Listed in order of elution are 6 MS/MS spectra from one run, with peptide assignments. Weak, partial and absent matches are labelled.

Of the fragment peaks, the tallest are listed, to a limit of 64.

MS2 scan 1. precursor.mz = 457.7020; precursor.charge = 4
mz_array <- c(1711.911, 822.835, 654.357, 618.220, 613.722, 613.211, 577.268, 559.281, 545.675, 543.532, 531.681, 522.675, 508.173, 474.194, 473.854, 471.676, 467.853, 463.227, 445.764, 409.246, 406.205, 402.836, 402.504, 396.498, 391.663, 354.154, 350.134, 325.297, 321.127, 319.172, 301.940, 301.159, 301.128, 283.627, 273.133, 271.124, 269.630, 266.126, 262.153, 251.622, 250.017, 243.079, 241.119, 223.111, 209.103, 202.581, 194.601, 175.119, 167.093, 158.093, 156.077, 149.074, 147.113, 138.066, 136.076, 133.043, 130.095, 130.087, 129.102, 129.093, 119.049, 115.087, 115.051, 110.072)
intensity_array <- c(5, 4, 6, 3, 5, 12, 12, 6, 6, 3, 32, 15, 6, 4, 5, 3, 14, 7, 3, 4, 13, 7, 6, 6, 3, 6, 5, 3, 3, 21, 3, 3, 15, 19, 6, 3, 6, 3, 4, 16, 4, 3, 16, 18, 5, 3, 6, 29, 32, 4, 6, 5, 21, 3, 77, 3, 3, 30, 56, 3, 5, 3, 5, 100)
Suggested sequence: HYAH[+57.0215]TDC[+57.0215]PGHADYVK (confidence 0.40)
Observed mass: 1826.779 Da
Ions assigned: 110.07 Imm-H, 129.10 y1-H2O, 130.09 y1-NH3, 133.04 Imm-C(cam), 136.08 Imm-Y, 147.11 y1, 266.13 GHA internal, 273.13 a2, 283.63 b4++, 301.13 b2, 350.13 ADY internal, 354.15 b3-H2O, 391.66 b6++, 409.25 y3, 471.68 b7++, 473.85 b12+++

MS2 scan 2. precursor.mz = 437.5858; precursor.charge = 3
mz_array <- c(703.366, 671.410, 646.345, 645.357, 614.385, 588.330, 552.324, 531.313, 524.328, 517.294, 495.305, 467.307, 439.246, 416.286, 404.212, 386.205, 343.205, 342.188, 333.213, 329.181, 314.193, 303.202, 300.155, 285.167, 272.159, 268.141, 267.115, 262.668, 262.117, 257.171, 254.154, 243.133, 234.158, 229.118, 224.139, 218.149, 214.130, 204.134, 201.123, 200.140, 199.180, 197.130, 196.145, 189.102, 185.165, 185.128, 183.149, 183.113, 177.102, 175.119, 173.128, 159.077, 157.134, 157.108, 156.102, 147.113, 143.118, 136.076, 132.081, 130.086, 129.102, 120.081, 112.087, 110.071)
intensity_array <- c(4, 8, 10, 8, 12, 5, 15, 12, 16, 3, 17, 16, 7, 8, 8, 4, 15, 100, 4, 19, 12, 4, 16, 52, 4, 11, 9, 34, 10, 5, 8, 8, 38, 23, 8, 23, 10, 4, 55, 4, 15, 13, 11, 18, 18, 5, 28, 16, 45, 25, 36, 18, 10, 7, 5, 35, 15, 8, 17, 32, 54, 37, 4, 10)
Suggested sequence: [+57.0215]-RQPILDAIEAK (confidence 0.65) or RQPILD[+57.0215]AIEAK (confidence 0.05)
The site of the modification is ambiguous.
Observed mass: 1309.736 Da
Ions assigned (best match): 112.09 Imm-R-NH3, 129.10 y1-H2O, 130.09 y1-NH3, 147.11 y1, 200.14 y2-H2O, 201.12 y2-NH3, 214.13 b1, 218.15 y2, 300.16 LDA internal, 314.19 a2, 329.18 y3-H2O, 342.19 b2, 524.33 a4, 531.31 y5, 552.32 b4, 646.35 y6

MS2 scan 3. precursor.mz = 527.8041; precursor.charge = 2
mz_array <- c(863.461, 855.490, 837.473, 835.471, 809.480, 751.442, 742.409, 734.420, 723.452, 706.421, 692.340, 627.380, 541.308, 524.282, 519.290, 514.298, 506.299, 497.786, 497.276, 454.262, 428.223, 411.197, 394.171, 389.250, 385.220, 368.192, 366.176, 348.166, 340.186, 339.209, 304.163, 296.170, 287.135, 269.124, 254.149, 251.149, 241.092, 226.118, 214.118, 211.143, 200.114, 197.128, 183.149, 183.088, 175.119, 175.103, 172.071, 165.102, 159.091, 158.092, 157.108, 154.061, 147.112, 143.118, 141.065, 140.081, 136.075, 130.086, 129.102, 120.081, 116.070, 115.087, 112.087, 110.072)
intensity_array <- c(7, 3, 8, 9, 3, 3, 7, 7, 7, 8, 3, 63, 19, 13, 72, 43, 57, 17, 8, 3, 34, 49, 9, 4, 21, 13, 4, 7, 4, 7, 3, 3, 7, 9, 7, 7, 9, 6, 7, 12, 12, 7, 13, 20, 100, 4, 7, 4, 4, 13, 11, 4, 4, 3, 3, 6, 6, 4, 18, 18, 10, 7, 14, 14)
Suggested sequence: [+43.0058]-RLDLPIER (confidence 0.90)
Observed mass: 1053.594 Da | Residues whose order the peaks leave open: P5-I6
Ions assigned: 112.09 Imm-R-NH3, 157.11 y1-H2O, 158.09 y1-NH3, 175.12 y1, 183.15 LP-CO internal, 200.11 b1, 211.14 LP internal, 287.14 y2-NH3, 296.17 b2-NH3, 304.16 y2, 340.19 PIE internal, 411.20 b3-NH3, 428.22 b3, 497.28 y4-NH3, 514.30 y4, 519.29 precursor-NH3++, 524.28 b4-NH3, 541.31 b4, 627.38 y5, 723.45 a6, 734.42 b6-NH3, 742.41 y6, 751.44 b6, 837.47 y7-H2O, 855.49 y7, 863.46 b7-NH3

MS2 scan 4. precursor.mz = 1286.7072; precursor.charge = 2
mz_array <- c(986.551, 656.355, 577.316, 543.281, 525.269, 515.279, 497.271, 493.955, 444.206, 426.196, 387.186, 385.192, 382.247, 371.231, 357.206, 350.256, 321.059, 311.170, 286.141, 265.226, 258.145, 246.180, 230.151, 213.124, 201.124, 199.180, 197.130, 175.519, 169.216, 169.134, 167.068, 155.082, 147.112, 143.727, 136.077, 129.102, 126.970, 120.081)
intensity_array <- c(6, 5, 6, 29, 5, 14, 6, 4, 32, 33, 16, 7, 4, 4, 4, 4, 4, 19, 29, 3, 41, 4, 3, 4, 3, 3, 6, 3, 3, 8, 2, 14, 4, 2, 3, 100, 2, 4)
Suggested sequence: [+57.0215]-VETGVLKPGMVVTFAPVNVTTEVK (confidence 0.40)
Observed mass: 2571.400 Da
Ions assigned: 120.08 Imm-F, 129.10 a1, 147.11 y1, 155.08 PG internal, 169.13 PV-CO internal, 197.13 PV internal, 201.12 VT internal, 246.18 y2, 258.15 a2, 286.14 b2, 311.17 PVN internal, 357.21 y3-H2O, 371.23 TGVL internal, 385.19 PGMV internal, 387.19 b3, 426.20 b4-H2O, 444.21 b4, 515.28 a5, 525.27 b5-H2O, 543.28 b5, 577.32 y5, 656.36 b6, 986.55 y9

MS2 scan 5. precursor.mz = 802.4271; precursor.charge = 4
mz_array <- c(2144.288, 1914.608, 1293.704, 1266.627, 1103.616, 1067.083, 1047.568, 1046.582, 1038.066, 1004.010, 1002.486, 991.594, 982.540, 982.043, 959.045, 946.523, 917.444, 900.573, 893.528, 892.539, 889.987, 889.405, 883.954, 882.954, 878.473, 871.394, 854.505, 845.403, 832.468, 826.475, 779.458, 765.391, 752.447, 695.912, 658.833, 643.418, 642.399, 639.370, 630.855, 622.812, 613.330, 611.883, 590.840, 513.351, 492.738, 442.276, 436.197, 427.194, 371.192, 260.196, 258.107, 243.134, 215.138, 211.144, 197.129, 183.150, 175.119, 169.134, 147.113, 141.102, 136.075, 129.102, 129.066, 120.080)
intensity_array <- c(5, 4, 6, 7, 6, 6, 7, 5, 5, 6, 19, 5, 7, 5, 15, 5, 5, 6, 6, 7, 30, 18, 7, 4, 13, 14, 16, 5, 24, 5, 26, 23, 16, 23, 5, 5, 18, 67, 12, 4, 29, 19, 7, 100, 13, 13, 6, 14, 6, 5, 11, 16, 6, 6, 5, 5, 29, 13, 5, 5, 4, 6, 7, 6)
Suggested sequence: KD[+57.0215]GNASGTTLLEALDC[+57.0215]ILPPTRPTDKPLR (confidence 0.40) or [+57.0215]-KDGNASGTTLLEALDC[+57.0215]ILPPTRPTDKPLR (confidence 0.25) or K[+57.0215]DGNASGTTLLEALDC[+57.0215]ILPPTRPTDKPLR (confidence 0.05)
The site of the modification is ambiguous.
Observed mass: 3205.679 Da
Ions assigned (best match): 175.12 y1, 183.15 LP-CO internal, 197.13 TL-H2O internal, 211.14 LP internal, 215.14 TL internal, 243.13 LE internal, 436.20 b9-H2O++, 492.74 b10-H2O++, 513.35 y4, 590.84 y10++, 622.81 b12++, 630.86 y11-NH3++, 639.37 y11++, 695.91 y12++, 752.45 y13++, 826.48 y7, 832.47 y14++, 871.39 b9-H2O, 889.41 b9, 889.99 y15++, 946.52 y16++, 982.04 y17++, 982.54 y17++ isotope, 1002.49 b10

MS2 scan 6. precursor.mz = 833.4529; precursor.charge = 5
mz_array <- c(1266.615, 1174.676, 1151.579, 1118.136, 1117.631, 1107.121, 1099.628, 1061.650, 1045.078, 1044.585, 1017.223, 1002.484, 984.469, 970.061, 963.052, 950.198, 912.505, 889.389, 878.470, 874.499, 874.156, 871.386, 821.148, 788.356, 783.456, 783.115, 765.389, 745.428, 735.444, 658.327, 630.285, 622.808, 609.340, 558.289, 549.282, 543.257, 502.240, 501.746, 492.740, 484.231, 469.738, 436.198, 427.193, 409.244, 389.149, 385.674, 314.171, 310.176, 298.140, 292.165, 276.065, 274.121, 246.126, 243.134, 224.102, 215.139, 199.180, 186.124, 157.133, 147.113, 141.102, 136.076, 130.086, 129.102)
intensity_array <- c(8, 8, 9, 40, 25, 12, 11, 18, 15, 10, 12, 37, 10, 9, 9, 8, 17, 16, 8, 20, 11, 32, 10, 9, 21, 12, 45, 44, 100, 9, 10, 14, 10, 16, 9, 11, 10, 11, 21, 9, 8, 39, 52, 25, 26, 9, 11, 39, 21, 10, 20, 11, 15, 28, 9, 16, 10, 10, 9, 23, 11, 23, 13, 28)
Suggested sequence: [+57.0215]-KDGNASGTTLLEALDC[+57.0215]ILPPTRPTDKPLRLPLQDVYK (confidence 0.50) or K[+57.0215]DGNASGTTLLEALDC[+57.0215]ILPPTRPTDKPLRLPLQDVYK (confidence 0.25) or KD[+57.0215]GNASGTTLLEALDC[+57.0215]ILPPTRPTDKPLRLPLQDVYK (confidence 0.05)
The site of the modification is ambiguous.
Observed mass: 4162.228 Da
Ions assigned (best match): 129.10 y1-H2O, 130.09 y1-NH3, 136.08 Imm-Y, 147.11 y1, 186.12 b1, 215.14 TL internal, 243.13 LE internal, 246.13 C[+57.0215]I-CO internal, 274.12 C[+57.0215]I internal, 276.07 DC[+57.0215] internal, 292.17 y2-H2O, 310.18 y2, 314.17 LEA internal, 385.67 b8-H2O++, 389.15 LDC[+57.0215] internal, 409.24 y3, 436.20 b9-H2O++, 492.74 b10-H2O++, 501.75 b10++, 543.26 b5, 549.28 b11-H2O++, 558.29 b11++, 622.81 b12++, 630.29 b6, 658.33 b13++, 735.44 y12++, 745.43 y19+++, 783.12 y20+++, 783.46 y20+++ isotope, 788.36 b8, 871.39 b9-H2O, 874.16 y22+++, 912.51 y23+++, 950.20 y24+++, 970.06 y16++, 984.47 b10-H2O, 1002.48 b10, 1117.63 y19++, 1118.14 y19++ isotope

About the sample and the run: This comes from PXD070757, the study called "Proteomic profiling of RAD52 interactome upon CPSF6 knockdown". Taxonomy: Homo sapiens. Sample details: strain: HEK293T; material: cells; genotype: control shRNA; extract: anti-FLAG immunoprecipitation. The proteins underwent trypsin digestion. The instrument in this experiment was Q Exactive; ions were fragmented by HCD.